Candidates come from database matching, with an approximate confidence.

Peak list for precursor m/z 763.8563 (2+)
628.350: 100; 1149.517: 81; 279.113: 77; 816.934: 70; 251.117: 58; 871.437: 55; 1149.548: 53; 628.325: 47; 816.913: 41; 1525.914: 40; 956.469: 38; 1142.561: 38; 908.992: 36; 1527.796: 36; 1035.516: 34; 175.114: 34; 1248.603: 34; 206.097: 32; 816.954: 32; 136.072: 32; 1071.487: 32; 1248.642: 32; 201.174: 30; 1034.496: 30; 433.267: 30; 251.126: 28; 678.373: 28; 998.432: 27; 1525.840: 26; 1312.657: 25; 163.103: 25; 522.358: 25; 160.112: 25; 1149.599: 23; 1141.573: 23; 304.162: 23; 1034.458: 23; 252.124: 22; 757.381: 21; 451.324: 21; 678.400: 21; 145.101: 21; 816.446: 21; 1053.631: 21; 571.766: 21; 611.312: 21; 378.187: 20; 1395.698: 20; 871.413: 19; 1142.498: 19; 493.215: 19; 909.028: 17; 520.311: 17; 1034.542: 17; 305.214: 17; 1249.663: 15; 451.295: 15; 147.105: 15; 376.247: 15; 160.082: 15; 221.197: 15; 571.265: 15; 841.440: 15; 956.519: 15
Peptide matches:
1. MFVDYNEPQVER, almost certain
Explained intensity: 28%; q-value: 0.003; Source protein: Aconitate hydratase (Ahy_Scaffold1g107159, A0A444WUR2); Organism: Arachis hypogaea; Precursor neutral mass: 1525.698 Da; Order not fixed by the main ion series: M1-F2, P8-V10, E11-R12
Peak labels:
- 251.117: a(2)
- 279.113: b(2)
- 304.162: y(2)
- 378.187: b(3)
- 493.215: b(4)
- 611.312: y(5)-NH3
- 628.350: y(5)
- 757.381: y(6)
- 871.437: y(7)
- 1034.496: y(8)
- 1149.517: y(9)
- 1248.603: y(10)

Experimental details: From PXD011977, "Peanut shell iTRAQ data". Sample species: Arachis hypogaea. Recorded for this sample: run type: fraction series; material: shell; extract: high-pH reversed-phase peptide fraction; itraq channels: mixed treatment conditions. Proteolysis was carried out with trypsin. Mass spectrometer: TripleTOF 5600.